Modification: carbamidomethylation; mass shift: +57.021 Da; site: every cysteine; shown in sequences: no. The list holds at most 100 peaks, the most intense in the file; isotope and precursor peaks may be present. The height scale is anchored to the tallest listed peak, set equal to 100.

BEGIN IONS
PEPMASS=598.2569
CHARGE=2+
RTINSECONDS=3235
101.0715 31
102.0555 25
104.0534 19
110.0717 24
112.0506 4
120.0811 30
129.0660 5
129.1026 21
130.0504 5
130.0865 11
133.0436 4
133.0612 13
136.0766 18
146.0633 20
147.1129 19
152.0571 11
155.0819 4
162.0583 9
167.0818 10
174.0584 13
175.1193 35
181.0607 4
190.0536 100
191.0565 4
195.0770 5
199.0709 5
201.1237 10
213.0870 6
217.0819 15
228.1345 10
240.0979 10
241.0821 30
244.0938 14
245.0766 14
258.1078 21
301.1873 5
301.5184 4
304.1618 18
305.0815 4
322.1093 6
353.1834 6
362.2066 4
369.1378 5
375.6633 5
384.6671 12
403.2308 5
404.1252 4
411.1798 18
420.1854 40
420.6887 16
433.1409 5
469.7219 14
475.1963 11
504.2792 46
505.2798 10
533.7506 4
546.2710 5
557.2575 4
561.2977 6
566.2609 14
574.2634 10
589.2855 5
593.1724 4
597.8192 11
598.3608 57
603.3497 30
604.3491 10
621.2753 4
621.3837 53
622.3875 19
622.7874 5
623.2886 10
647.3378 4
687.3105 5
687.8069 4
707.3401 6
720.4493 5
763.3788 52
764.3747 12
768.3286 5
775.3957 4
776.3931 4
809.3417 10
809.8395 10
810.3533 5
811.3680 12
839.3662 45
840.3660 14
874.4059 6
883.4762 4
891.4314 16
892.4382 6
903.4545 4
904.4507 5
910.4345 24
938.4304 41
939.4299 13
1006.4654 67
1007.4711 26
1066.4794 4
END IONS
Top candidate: [+42.0106]-M[+15.9949]DQCVTVER - 0.99
Modified residues: acetylation on the N-terminus and oxidation on M1
Precursor error: -1.4 ppm
Backbone bonds with an ion: 8 of 8
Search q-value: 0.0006
Order not shown by the fragments: none
Peak labels:
101.07 → imm. Q
102.06 → imm. E
104.05 → imm. M
133.04 → imm. C(cam)
162.06 → a1
175.12 → y1
190.05 → b1
191.06 → b1 13C
241.08 → b2-CH4SO
304.16 → y2
305.08 → b2
403.23 → y3
404.13 → internal-DQC
433.14 → b3
504.28 → y4
505.28 → y4 13C
566.26 → p-CH4SO²⁺
593.17 → b4
603.35 → y5
604.35 → y5 13C
763.38 → y6
874.41 → y7-NH3
891.43 → y7
892.44 → y7 13C
1006.47 → y8
1007.47 → y8 13C
Apparently also in the isolation window: YSSHVPHVLR, charge 2, m/z 597.82; its peaks: b4 475.20, b5 574.26, y5 621.38, y6 720.45

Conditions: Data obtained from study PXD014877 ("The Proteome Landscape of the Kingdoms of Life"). Sample conditions: organism: Gallus gallus; fraction: high-pH fraction 7. The sample was digested using trypsin. Acquisition: HCD on Q Exactive.